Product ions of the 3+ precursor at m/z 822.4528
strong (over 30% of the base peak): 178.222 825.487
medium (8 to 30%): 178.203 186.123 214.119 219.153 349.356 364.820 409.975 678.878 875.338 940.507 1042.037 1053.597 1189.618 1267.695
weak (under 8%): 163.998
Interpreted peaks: 825.487 is y7 | 940.507 is y8 | 1053.597 is y9 | 214.119 is b2 | 186.123 is a2
Shortlist:
- NVVAEC(cam)LGK(gg)LTLIDPETLLPR, about even, 60%
Neutral mass: 2464.337 Da

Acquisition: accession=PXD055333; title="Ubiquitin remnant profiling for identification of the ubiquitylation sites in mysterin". Derived from Homo sapiens. Conditions of this sample: strain: HEK293T; material: cells; extract: K-ε-GG ubiquitin remnant peptide enrichment. For digestion, trypsin was used. Acquired on Orbitrap Fusion Lumos with HCD.